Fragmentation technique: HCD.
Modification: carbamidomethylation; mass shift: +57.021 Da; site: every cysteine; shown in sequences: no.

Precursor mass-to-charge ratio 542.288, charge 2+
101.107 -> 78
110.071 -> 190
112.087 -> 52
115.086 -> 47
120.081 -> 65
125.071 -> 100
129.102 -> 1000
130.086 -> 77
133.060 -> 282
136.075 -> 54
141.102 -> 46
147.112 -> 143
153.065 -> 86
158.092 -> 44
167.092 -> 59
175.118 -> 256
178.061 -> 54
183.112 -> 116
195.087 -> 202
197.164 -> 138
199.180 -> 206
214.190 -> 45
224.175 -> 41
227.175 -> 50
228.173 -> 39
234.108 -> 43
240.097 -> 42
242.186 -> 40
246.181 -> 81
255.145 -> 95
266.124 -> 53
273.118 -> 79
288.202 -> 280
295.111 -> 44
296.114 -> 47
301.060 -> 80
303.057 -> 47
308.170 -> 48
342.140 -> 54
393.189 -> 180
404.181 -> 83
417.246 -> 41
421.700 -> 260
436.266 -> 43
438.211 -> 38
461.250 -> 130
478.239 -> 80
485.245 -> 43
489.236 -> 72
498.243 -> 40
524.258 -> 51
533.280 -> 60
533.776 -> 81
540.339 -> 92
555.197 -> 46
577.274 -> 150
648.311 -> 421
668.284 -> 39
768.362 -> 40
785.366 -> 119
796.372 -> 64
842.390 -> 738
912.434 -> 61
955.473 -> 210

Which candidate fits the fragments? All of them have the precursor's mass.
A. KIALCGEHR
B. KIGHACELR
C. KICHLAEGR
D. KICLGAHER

B, KIGHACELR. Ion types: b and y; matched: 7 for A, 14 for B, 6 for C and 6 for D.

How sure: 0.99
Fragment ions:
a1 101.107
immonium H 110.071
immonium R-NH3 112.087
y1-NH3 158.092
internal GH-CO 167.092
y1 175.118
internal GH 195.087
a2 214.190
b2-H2O 224.175
b2 242.186
internal GHA 266.124
y2 288.202
internal IGH 308.170
y6(2+) 393.189
y3 417.246
y7(2+) 421.700
b4 436.266
y8(2+) 478.239
precursor-H2O(2+) 533.280
precursor-NH3(2+) 533.776
y4 577.274
y5 648.311
y6 785.366
b7 796.372
y7 842.390
y8 955.473